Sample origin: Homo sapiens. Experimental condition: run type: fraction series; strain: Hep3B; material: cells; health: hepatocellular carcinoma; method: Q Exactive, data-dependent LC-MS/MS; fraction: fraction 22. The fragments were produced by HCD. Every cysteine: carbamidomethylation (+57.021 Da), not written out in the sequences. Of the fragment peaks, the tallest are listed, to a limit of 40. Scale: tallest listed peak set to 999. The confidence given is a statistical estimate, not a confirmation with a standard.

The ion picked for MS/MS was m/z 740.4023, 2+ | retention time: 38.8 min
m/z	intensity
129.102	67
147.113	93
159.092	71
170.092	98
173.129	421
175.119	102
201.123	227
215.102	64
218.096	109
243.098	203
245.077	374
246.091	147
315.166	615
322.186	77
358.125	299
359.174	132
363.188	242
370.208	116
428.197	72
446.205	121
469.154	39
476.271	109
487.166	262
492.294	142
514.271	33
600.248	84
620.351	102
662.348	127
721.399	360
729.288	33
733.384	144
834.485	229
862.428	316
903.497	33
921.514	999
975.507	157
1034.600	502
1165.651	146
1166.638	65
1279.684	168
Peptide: SINMLSLTQGLFR
Match probability: 99%
PTMs: none
Formula: C65H110N18O19S
Calculated mass: 1478.7915 Da
Error: -1.0 ppm
Bonds covered: 10 of 12
From protein: Small ribosomal subunit protein uS5m (MRPS5, P82675)
Position in protein: 339-351
Neutral mass: 1478.790 Da
Peak labels: 173.129 = a2; 175.119 = y1; 201.123 = b2; 218.096 = int(NM-CO); 246.091 = int(NM); 315.166 = b3; 322.186 = y2; 359.174 = int(INM); 428.197 = b4-H2O; 446.205 = b4; 492.294 = y4; 620.351 = y5; 721.399 = y6; 834.485 = y7; 903.497 = y8-H2O; 921.514 = y8; 1034.600 = y9; 1165.651 = y10; 1279.684 = y11